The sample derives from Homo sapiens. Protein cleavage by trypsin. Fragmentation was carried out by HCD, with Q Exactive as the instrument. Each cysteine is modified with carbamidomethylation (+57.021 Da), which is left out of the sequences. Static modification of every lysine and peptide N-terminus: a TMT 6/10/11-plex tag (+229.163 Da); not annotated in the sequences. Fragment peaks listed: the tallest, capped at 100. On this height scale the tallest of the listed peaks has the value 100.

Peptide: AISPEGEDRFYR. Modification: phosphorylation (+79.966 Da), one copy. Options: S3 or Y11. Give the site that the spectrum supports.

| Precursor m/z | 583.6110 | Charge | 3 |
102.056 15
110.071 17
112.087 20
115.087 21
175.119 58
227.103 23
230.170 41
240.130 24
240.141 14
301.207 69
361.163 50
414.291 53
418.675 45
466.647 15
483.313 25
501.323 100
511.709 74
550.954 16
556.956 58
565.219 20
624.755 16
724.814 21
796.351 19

The evidence from y(4)^2+ at 361.163, b(3) at 501.323 and y(7)^2+ at 511.709 fits Y11 and not S3. The modification is located at Y11, i.e. AISPEGEDRFY[Phospho]R.

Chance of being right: 99%
Fragment matches: b(3) = 501.323, y(7)^2+ = 511.709, b(1) = 301.207, y(1) = 175.119, b(2) = 414.291, y(4)^2+ = 361.163, y(5)^2+ = 418.675, whole tag = 230.170, b(3)-H2O = 483.313, int PE = 227.103, y(11)^2+ = 724.814, imm(R-NH3) = 112.087, y(3) = 565.219, y(9)^2+ = 624.755, precursor-H3PO4^3+ = 550.954, imm(E) = 102.056